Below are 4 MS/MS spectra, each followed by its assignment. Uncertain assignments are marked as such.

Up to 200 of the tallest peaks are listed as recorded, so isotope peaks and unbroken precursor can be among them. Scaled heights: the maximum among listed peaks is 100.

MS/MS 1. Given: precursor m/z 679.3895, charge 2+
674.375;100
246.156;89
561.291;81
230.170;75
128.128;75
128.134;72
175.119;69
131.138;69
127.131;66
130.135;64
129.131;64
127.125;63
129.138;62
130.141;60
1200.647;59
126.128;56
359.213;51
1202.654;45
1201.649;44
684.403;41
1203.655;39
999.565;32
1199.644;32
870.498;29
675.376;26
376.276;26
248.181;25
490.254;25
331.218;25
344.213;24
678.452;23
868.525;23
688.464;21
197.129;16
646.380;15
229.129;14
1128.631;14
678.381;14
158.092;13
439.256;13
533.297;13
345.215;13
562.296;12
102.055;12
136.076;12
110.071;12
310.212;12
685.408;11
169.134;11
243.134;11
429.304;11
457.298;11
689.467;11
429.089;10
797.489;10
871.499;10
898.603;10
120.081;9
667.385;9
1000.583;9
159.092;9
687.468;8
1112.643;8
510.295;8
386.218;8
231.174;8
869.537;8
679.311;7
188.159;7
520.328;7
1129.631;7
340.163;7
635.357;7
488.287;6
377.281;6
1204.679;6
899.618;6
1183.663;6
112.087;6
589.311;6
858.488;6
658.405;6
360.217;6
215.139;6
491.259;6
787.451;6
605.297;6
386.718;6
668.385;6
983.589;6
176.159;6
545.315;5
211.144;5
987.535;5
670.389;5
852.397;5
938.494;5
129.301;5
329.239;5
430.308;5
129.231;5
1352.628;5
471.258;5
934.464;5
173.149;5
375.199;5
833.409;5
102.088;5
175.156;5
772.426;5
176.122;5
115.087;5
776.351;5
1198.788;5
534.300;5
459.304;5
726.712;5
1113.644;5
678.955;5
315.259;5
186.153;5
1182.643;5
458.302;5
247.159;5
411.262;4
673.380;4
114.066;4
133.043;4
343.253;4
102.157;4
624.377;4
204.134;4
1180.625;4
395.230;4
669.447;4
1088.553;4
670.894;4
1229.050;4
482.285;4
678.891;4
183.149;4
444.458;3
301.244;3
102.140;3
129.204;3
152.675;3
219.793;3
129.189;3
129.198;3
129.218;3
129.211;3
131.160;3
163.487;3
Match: [+229.1629]-EMAIPVLEAR - 99%
Annotation:
ion	m/z
y1	175.119
y2	246.156
y3	375.199
y4	488.287
y6	684.403
y7	797.489
y8	868.525
y9	999.565
b1	359.213
b2	490.254
b3	561.291
b4	674.375
b6	870.498
b7	983.589
b9	1183.663
y1-NH3	158.092
y2-NH3	229.129
y4-NH3	471.258
a1	331.218
a3	533.297
a4	646.380
prec-H2O^2	670.389
PV-CO internal	169.134
IP-CO internal	183.149
PV internal	197.129
IP internal	211.144
LE-CO internal	215.139
LE internal	243.134
IPV internal	310.212
PVLE internal	439.256
PVLEA internal	510.295
imm(E)	102.055
imm(R-NH3)	112.087
intact tag	230.170
tag reporter	126.128
tag reporter	127.125
tag reporter	127.131
tag reporter	128.128
tag reporter	128.134
tag reporter	129.131
tag reporter	129.138
tag reporter	130.135
tag reporter	130.141
tag reporter	131.138
y1 iso1	176.122
intact tag iso1	231.174
y2 iso1	247.159
b1 iso1	360.217
b2 iso1	491.259
a3 iso1	534.300
b3 iso1	562.296
prec-H2O^2 iso1	670.894
b4 iso1	675.376
y6 iso1	685.408
b6 iso1	871.499

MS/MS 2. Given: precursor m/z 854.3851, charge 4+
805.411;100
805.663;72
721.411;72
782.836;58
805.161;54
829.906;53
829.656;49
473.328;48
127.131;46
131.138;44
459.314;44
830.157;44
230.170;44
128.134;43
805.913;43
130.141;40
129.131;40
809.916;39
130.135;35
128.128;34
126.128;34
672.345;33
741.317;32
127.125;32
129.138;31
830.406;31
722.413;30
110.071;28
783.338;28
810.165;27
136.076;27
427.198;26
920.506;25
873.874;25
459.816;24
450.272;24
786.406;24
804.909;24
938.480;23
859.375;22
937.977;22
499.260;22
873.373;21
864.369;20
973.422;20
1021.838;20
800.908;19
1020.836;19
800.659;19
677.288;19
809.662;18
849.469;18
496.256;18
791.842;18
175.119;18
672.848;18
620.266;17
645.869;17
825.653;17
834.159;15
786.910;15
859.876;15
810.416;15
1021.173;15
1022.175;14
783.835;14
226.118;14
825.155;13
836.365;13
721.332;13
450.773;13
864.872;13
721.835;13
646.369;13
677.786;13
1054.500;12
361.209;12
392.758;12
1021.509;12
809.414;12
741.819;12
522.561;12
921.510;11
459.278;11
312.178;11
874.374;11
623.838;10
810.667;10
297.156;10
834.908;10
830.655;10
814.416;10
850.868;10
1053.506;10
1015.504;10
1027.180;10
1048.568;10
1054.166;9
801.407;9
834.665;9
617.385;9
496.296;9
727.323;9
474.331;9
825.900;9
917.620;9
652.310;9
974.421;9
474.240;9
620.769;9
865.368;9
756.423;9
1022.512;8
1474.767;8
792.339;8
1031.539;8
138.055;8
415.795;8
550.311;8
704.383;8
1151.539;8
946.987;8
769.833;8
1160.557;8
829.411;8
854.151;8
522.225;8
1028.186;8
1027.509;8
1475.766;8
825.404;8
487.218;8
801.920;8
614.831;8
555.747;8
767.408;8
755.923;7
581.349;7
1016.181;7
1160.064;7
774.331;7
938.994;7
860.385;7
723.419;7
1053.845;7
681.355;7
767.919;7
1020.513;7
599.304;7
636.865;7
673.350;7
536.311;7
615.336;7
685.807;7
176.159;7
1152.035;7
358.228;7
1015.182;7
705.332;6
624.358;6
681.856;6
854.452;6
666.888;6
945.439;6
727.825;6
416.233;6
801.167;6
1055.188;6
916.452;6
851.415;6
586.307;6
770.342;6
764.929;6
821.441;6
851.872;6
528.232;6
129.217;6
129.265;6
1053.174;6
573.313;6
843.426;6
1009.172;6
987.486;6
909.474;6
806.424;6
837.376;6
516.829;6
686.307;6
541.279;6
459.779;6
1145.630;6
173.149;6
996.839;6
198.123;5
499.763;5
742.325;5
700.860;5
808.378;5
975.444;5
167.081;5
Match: [+229.1629]-EDSSGMHHENQTYPPYS[+79.9663]PQAQPQAIHR - 70% / [+229.1629]-EDSSGMHHENQTYPPY[+79.9663]SPQAQPQAIHR - 25%
Too few site-determining ions to place the modification firmly.
Annotation under the best match:
ion	m/z
y1	175.119
y2	312.178
y4	496.296
y5	624.358
y6	721.411
y6^2	361.209
y7	849.469
y8	920.506
y9	1048.568
y10^2	573.313
b2	474.240
b6	836.365
b7	973.422
b7^2	487.218
b8^2	555.747
b9^2	620.266
b10^2	677.288
b11^2	741.317
b12^2	791.842
b12^3	528.232
b13^2	873.373
y6-NH3	704.383
y9-NH3	1031.539
y13-H3PO4	1474.767
y14-H3PO4^2	786.406
b12-H2O^2	782.836
b13-H2O^2	864.369
PQA internal	297.156
imm(H)	110.071
imm(Y)	136.076
intact tag	230.170
tag reporter	126.128
tag reporter	127.125
tag reporter	127.131
tag reporter	128.128
tag reporter	128.134
tag reporter	129.131
tag reporter	129.138
tag reporter	130.135
tag reporter	130.141
tag reporter	131.138
b9^2 iso1	620.769
b10^2 iso1	677.786
y6 iso1	722.413
y6 iso2	723.419
b11^2 iso1	741.819
b11^2 iso2	742.325
b12-H2O^2 iso1	783.338
b12-H2O^2 iso2	783.835
y14-H3PO4^2 iso1	786.910
b12^2 iso1	792.339
b13-H2O^2 iso1	864.872
b13-H2O^2 iso2	865.368
b13^2 iso1	873.874
b13^2 iso2	874.374
y8 iso1	921.510
b7 iso1	974.421
y13-H3PO4 iso1	1475.766

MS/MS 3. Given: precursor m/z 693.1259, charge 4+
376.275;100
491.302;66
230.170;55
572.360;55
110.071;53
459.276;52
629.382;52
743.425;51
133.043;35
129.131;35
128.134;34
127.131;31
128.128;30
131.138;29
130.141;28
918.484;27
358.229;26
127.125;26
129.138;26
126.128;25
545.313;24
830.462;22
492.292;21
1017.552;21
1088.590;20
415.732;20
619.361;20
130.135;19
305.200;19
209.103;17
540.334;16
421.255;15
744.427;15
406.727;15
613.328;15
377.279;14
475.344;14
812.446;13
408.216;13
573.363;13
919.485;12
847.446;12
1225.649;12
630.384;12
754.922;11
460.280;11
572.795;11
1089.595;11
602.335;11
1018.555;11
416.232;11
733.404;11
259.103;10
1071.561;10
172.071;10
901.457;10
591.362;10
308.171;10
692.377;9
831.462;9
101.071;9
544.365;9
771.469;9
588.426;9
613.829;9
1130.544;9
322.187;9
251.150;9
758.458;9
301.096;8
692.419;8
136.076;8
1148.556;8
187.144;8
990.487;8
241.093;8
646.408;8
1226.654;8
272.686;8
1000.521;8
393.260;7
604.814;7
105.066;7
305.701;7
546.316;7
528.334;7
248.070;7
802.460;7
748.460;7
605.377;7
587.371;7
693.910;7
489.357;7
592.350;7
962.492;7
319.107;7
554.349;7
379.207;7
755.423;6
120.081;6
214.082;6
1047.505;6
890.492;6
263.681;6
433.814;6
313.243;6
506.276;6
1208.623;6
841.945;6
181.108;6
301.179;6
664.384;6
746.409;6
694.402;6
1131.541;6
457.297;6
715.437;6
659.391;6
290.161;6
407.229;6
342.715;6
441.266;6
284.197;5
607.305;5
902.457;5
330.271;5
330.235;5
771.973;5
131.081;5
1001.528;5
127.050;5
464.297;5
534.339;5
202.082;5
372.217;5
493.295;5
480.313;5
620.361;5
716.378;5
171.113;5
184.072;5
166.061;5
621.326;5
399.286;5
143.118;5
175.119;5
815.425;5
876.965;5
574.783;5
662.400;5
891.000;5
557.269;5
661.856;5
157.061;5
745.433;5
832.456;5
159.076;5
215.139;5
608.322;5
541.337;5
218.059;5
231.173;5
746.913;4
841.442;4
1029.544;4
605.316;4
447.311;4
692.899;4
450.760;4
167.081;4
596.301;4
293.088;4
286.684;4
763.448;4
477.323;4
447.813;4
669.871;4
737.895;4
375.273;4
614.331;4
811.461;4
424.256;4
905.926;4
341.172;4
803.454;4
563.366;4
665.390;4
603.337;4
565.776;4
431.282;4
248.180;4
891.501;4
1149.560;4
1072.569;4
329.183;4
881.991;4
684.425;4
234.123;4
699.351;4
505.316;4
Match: [+229.1629]-QTIGNSC[+57.0215]GTIGLIHAVANNQDK[+229.1629] - 99%
Annotation:
ion	m/z
y1	376.275
y2	491.302
y3	619.361
y4	733.404
y5	847.446
y6	918.484
y7	1017.552
y8	1088.590
y9	1225.649
y9^2	613.328
y10^2	669.871
y12^2	754.922
y13^2	811.461
y15^2	890.492
b1	358.229
b2	459.276
b3	572.360
b4	629.382
b5	743.425
b6	830.462
b7	990.487
b8	1047.505
b9	1148.556
b14^2	841.442
b15^2	876.965
y3-NH3	602.335
y3-H2O^2	301.179
y4-NH3	716.378
y6-NH3	901.457
y7-NH3	1000.521
y8-NH3	1071.561
y9-NH3	1208.623
y9-NH3^2	604.814
y12-NH3^2	746.409
y13-H2O^2	802.460
y15-NH3^2	881.991
b2-H2O	441.266
b3-H2O	554.349
b6-H2O	812.446
b9-H2O	1130.544
a1	330.235
a2	431.282
a3	544.365
a7	962.492
GT-CO internal	131.081
IG-CO internal	143.118
GT internal	159.076
IG internal	171.113
GN internal	172.071
HA-CO internal	181.108
NS-H2O internal	184.072
TI-CO internal	187.144
NS internal	202.082
HA internal	209.103
TI internal	215.139
C[+57.0215]G internal	218.059
GNS-H2O internal	241.093
SC[+57.0215] internal	248.070
IH internal	251.150
GNS internal	259.103
IGL internal	284.197
C[+57.0215]GT-H2O internal	301.096
HAV internal	308.171
C[+57.0215]GT internal	319.107
IHA internal	322.187
GTIG internal	329.183
HAVA internal	379.207
GLIH internal	421.255
imm(Q)	101.071
imm(H)	110.071
imm(C(cam))	133.043
intact tag	230.170
tag reporter	126.128
tag reporter	127.125
tag reporter	127.131
tag reporter	128.128
tag reporter	128.134
tag reporter	129.131
tag reporter	129.138
tag reporter	130.135
tag reporter	130.141
tag reporter	131.138
intact tag iso1	231.173
y1 iso1	377.279
b2 iso1	460.280
b3 iso1	573.363
y3-NH3 iso1	603.337
y9-NH3^2 iso1	605.316
y9^2 iso1	613.829
y9^2 iso2	614.331
y3 iso1	620.361
b4 iso1	630.384
b5 iso1	744.427
b5 iso2	745.433
y12-NH3^2 iso1	746.913
y12^2 iso1	755.423
b6 iso1	831.462
b14^2 iso1	841.945
y15^2 iso1	891.000
y15^2 iso2	891.501
y6-NH3 iso1	902.457
y6 iso1	919.485
y7-NH3 iso1	1001.528
y7 iso1	1018.555
y8-NH3 iso1	1072.569
y8 iso1	1089.595
b9-H2O iso1	1131.541
b9 iso1	1149.560
y9 iso1	1226.654

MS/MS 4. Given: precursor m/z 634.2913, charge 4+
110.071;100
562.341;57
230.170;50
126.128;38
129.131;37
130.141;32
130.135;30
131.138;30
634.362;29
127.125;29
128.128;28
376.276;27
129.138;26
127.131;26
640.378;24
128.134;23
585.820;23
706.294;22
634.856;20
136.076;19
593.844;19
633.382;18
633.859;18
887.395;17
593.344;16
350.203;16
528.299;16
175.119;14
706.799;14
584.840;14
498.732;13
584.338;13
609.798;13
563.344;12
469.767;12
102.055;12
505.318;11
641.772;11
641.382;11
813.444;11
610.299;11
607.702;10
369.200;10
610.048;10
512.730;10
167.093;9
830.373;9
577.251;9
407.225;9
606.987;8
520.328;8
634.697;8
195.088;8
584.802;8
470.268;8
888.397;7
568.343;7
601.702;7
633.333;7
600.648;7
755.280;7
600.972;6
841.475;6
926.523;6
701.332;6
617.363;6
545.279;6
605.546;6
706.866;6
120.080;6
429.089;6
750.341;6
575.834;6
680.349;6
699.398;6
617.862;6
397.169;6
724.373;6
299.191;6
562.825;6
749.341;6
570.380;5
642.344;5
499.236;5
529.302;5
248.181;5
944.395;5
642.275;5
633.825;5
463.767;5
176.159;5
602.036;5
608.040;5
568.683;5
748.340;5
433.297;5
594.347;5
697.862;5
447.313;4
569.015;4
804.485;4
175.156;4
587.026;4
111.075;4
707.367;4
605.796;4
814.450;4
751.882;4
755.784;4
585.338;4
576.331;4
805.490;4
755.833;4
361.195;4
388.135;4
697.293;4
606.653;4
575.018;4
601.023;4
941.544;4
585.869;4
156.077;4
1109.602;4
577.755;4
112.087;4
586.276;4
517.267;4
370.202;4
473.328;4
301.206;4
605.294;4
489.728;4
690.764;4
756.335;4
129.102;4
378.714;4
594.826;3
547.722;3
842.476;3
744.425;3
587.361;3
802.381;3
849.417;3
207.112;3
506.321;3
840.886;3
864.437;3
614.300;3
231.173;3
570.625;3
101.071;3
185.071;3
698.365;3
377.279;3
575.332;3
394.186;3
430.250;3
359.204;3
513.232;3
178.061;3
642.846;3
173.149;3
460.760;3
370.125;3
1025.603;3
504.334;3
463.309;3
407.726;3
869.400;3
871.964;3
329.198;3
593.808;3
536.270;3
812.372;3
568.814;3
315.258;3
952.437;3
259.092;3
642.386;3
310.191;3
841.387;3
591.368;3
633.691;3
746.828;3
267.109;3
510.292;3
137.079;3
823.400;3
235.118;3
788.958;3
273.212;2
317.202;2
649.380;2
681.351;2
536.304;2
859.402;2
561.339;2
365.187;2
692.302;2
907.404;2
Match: [+229.1629]-AEDS[+79.9663]SEGHEEEVLGGHGEK[+229.1629] - 55% / [+229.1629]-AEDSS[+79.9663]EGHEEEVLGGHGEK[+229.1629] - 45%
Too few site-determining ions to place the modification firmly.
Annotation under the best match:
ion	m/z
y1	376.276
y2	505.318
y3	562.341
y4	699.398
y4^2	350.203
y5^2	378.714
y6	813.444
y6^2	407.225
y7	926.523
y7^2	463.767
y8	1025.603
y10^2	642.344
y11^2	706.866
y12^3	517.267
y13^3	536.270
b1	301.206
b2	430.250
b3	545.279
b10^2	690.764
b11^2	755.280
y9-H2O^2	568.814
y11-H2O^2	697.862
b4-H3PO4	614.300
b5-H3PO4	701.332
b6-H3PO4	830.373
b7-H3PO4	887.395
b8-H3PO4^2	512.730
b9-H3PO4^2	577.251
b10-H3PO4^2	641.772
b11-H3PO4^2	706.294
b12-H3PO4^2	755.833
b13-H3PO4^2	812.372
b14-H3PO4^2	840.886
b15-H3PO4^2	869.400
a1	273.212
prec-H3PO4^4	609.798
GH-CO internal	167.093
GH internal	195.088
EE internal	259.092
HE internal	267.109
EEE-H2O internal	370.125
EEE internal	388.135
imm(E)	102.055
imm(H)	110.071
intact tag	230.170
tag reporter	126.128
tag reporter	127.125
tag reporter	127.131
tag reporter	128.128
tag reporter	128.134
tag reporter	129.131
tag reporter	129.138
tag reporter	130.135
tag reporter	130.141
tag reporter	131.138
imm(H) iso1	111.075
intact tag iso1	231.173
y1 iso1	377.279
y6^2 iso1	407.726
y2 iso1	506.321
b8-H3PO4^2 iso1	513.232
y3 iso1	563.344
b9-H3PO4^2 iso1	577.755
prec-H3PO4^4 iso1	610.048
prec-H3PO4^4 iso2	610.299
b10-H3PO4^2 iso1	642.275
y10^2 iso1	642.846
y11-H2O^2 iso1	698.365
b11-H3PO4^2 iso1	706.799
y11^2 iso1	707.367
b11^2 iso1	755.784
b12-H3PO4^2 iso1	756.335
y6 iso1	814.450
b14-H3PO4^2 iso1	841.387
b7-H3PO4 iso1	888.397

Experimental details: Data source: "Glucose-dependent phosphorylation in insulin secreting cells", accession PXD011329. The sample analysed here came from Rattus norvegicus. The digestion used trypsin. Instrument of acquisition: LTQ Orbitrap Elite.